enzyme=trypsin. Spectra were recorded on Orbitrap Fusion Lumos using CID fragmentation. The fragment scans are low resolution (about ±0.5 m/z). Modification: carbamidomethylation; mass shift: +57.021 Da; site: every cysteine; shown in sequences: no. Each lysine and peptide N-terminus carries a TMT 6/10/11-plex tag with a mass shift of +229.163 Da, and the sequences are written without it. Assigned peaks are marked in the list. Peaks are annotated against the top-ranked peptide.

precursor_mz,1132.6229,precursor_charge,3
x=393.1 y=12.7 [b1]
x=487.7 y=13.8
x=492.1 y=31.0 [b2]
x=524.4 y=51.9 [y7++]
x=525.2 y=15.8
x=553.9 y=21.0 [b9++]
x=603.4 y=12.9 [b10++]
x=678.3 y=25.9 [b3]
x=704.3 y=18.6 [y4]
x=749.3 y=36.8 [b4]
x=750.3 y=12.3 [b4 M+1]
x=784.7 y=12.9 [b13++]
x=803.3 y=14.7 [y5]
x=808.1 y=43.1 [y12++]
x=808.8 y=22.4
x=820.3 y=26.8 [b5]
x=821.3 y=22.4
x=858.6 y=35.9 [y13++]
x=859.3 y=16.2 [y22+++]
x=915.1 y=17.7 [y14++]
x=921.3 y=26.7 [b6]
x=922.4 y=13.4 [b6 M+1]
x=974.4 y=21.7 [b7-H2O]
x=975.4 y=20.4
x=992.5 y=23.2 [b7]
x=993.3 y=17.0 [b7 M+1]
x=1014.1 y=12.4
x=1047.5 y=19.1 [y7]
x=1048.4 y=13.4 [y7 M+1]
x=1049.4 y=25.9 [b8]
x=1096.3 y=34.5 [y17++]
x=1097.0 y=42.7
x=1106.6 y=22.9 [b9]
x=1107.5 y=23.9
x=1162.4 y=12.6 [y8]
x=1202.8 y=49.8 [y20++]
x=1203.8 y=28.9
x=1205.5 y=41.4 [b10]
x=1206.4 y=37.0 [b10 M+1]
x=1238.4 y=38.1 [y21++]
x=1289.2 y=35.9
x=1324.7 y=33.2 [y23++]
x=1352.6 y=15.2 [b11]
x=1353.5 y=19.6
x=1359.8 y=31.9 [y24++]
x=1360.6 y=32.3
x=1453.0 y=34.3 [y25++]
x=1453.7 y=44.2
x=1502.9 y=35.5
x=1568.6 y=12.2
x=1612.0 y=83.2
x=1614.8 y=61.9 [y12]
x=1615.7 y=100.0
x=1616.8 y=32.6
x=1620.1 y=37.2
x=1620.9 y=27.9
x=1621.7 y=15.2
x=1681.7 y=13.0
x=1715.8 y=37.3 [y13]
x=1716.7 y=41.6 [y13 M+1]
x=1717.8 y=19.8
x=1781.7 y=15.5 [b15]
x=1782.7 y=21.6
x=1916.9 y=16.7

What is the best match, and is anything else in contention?
YVWAATAGGVFQSITPIEIDMIVGKDR
Estimated confidence: 99%

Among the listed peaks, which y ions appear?
y4, y5, y7, y8, y12, y13, y14, y17, y20, y21, y22, y23, y24 and y25.